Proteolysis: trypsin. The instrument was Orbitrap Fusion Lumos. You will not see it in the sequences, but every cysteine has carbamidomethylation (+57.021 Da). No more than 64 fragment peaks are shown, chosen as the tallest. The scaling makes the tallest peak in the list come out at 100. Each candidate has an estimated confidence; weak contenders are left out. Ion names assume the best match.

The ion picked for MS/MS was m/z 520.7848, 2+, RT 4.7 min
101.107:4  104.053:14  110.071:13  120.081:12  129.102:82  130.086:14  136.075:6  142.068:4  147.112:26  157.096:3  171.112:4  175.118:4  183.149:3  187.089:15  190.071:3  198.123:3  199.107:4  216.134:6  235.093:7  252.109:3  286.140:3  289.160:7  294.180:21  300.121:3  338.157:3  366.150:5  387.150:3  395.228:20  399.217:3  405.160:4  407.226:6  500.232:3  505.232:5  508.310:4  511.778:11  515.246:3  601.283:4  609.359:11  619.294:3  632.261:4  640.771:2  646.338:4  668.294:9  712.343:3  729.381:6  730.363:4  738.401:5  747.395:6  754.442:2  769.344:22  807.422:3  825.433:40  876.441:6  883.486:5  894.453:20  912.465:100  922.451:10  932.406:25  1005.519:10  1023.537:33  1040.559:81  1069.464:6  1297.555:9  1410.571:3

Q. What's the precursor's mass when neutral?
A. Evaluating 2 × (m/z − 1.00728) gives 1039.555 Da.

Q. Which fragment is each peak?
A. y8 (912.465); y1-H2O (129.102); precursor (1040.559); y7 (825.433); y1 (147.112); y2 (294.180); y3 (395.228); b8 (894.453); y1-NH3 (130.086); F immonium (120.081); y5 (609.359); precursor-H2O++ (511.778); b7-H2O (729.381); b8-H2O (876.441); b2 (216.134); y6 (738.401); y4 (508.310); a1 (101.107); b7-NH3 (730.363); int(SSET) (405.160); b2-NH3 (199.107); b6 (646.338); b3-NH3 (286.140); b5-H2O (515.246); y7-H2O (807.422); b2-H2O (198.123)

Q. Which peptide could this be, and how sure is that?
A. KSSETLTFK
Reliability: 0.99

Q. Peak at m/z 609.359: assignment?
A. At m/z 609.359 the ion is y5, which denotes the last 5 residues (TLTFK), charge 1+.

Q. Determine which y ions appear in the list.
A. y1, y2, y3, y4, y5, y6, y7 and y8.

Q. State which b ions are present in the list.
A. b2, b6 and b8.